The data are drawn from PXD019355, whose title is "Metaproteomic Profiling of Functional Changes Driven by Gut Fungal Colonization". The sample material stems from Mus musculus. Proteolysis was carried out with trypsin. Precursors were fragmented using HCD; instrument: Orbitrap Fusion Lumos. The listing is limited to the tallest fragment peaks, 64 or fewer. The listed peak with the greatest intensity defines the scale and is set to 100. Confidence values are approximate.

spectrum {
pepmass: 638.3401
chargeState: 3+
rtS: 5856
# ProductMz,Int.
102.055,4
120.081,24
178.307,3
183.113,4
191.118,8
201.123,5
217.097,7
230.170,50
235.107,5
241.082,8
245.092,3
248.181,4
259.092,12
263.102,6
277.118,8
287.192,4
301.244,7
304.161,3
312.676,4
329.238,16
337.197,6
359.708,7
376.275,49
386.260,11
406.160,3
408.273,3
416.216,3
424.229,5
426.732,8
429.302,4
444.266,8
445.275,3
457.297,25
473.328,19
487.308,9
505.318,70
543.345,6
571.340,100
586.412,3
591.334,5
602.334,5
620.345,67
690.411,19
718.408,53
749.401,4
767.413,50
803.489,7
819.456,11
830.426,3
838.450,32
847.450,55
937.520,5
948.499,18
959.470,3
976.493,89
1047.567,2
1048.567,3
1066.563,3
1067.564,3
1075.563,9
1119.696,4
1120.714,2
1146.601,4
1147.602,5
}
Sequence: [TMT6plex]-VGANFEEVAFDEK[TMT6plex] (firm)
Modifications: a TMT 6/10/11-plex tag on the N-terminus and a TMT 6/10/11-plex tag on K13
Precursor mass error: +0.0 ppm
Bonds covered: 12 of 12
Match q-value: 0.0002
Species: Mus musculus
Termini: one end was not made by the enzyme
Order taken from the database: none
Identified fragments:
* 102.055 = Imm-E
* 120.081 = Imm-F
* 230.170 = whole tag
* 235.107 = int. FD-CO
* 241.082 = int. EE-H2O
* 259.092 = int. EE
* 263.102 = int. FD
* 277.118 = int. FE
* 301.244 = a1+
* 329.238 = b1+
* 376.275 = y1+
* 386.260 = b2+
* 406.160 = int. FEE
* 429.302 = a3+
* 457.297 = b3+
* 487.308 = y2-H2O+
* 505.318 = y2+
* 543.345 = a4+
* 571.340 = b4+
* 602.334 = y3-H2O+
* 620.345 = y3+
* 690.411 = a5+
* 718.408 = b5+
* 749.401 = y4-H2O+
* 767.413 = y4+
* 819.456 = a6+
* 830.426 = b6-NH3+
* 838.450 = y5+
* 847.450 = b6+
* 937.520 = y6+
* 948.499 = a7+
* 959.470 = b7-NH3+
* 976.493 = b7+
* 1047.567 = a8+
* 1048.567 = a8+ isotope
* 1066.563 = y7+
* 1067.564 = y7+ isotope
* 1075.563 = b8+
* 1146.601 = b9+
* 1147.602 = b9+ isotope